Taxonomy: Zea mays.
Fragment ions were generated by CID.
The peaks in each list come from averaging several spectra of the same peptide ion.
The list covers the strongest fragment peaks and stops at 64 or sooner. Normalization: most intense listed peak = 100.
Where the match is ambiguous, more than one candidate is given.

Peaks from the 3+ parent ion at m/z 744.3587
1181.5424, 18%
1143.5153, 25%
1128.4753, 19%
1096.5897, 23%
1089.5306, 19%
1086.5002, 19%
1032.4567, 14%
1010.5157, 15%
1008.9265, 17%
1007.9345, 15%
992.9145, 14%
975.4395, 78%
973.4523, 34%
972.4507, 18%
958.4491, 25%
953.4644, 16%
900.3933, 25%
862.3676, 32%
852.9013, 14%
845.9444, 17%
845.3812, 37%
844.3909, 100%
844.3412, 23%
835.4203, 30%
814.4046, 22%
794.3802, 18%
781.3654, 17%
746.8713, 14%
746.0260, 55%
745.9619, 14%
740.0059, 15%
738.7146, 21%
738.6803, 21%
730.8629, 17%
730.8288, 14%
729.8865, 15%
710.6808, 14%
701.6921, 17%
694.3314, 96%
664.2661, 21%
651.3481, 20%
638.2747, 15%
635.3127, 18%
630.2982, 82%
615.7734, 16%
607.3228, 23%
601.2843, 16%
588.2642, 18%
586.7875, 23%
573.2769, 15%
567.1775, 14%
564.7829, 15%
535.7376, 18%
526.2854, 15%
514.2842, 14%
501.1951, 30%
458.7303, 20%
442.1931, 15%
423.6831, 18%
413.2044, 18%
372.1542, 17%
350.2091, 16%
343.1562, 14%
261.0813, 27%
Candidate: DHFTYPTLLGNQVDPEQEK - very strong
Formula: C99H147N25O34
Theoretical neutral mass: 2230.0542 Da
Residues the ladder does not order: D1-T4, P6-T7, V13-D14, P15-K19
Fragment assignments: 343.16 = internal QVD, 372.15 = a3, 413.20 = internal LGNQ, 501.20 = b4, 573.28 = b10++, 630.30 = y5, 664.27 = b5, 694.33 = b12++, 738.68 = precursor-NH3+++, 844.34 = b7-H2O, 844.39 = y7, 845.38 = y7 M+1, 862.37 = b7, 972.45 = y8, 975.44 = b8, 1086.50 = y9, 1143.52 = y10